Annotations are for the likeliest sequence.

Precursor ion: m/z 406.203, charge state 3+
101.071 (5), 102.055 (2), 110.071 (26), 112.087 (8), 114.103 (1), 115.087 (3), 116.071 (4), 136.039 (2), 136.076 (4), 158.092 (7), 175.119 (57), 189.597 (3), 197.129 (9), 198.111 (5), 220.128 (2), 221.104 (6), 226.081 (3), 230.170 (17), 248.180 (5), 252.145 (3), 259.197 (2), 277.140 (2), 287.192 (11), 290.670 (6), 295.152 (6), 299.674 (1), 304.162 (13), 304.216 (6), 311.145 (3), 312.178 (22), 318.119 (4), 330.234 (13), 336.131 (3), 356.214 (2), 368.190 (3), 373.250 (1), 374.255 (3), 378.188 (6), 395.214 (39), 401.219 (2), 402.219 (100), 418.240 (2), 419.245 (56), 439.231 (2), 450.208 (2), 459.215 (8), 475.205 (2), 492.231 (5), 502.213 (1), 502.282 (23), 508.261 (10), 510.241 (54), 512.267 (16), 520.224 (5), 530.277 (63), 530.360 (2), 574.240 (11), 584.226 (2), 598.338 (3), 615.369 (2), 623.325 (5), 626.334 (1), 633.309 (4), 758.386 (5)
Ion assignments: 175.119 is y(1) +R, 312.178 is y(2) +H, 459.215 is y(3) +M(ox), 574.240 is y(4) +D, 287.192 is b(1) +(tmt)-G, 402.219 is b(2) +D, 530.277 is b(3) +Q, 758.386 is b(5) +ID, 158.092 is y(1)-NH3, 295.152 is y(2)-NH3, 395.214 is y(3)-CH4SO, 510.241 is y(4)-CH4SO, 623.325 is y(5)-CH4SO, 512.267 is b(3)-H2O, 626.334 is b(4)-NH3, 259.197 is a(1), 502.282 is a(3), 101.071 is immonium Q, 110.071 is immonium H, 112.087 is immonium R-NH3, 230.170 is cleaved tag
Plausible peptides: {"(tmt)-GDQIDM(ox)HR": "secure, 99%"}
Mods: a TMT 6/10/11-plex tag on the N-terminus and oxidation on M6
Formula: C46[13C]4H82N15[15N]O17S
Explained intensity: 69%
Backbone bonds with an ion: 7 of 7
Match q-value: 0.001
Species: Homo sapiens
Neutral mass: 1215.587 Da
Stretches of unproven order: none

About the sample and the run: Taxonomy: Homo sapiens. The sample: material: lysate mix of HEK293, K-562, HepG2 cells and placenta; method: kinobeads pull-down, TMT labelled. The digest was prepared with trypsin.